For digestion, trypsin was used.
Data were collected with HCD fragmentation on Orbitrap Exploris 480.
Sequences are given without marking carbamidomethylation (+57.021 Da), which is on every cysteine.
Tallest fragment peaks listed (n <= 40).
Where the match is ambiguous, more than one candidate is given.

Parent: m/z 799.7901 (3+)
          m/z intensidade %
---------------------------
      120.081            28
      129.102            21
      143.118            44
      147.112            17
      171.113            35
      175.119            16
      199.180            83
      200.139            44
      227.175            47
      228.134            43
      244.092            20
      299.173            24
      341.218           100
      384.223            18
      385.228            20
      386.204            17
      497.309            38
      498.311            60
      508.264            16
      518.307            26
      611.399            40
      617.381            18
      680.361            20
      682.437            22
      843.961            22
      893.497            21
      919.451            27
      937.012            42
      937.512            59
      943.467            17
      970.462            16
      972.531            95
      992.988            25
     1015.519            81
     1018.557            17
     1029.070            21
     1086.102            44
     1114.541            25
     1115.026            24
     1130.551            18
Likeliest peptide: IINIASVQAELARPGIAPYTATK
Confidence: fairly high, 90%
PTMs: none
Elemental formula: C108H181N29O32
Explained intensity: 47%
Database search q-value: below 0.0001
Neutral mass: 2396.348 Da
Peak identities:
341.22	b3
972.53	y19^2+
199.18	a2
937.51	y18^2+ isotope
227.18	b2
1086.10	y21^2+
937.01	y18^2+
299.17	internal-NIA
843.96	y16^2+
893.50	y17^2+
1029.07	y20^2+
129.10	y1-18
680.36	y6
147.11	y1
386.20	internal-NIAS
1018.56	y10
Probably co-isolated: VADGAFTSDYKLDPGEDVPVFR (3+), giving b2 171.11, y1 175.12, y4 518.31, y5 617.38, y9 1015.52, y10 1130.55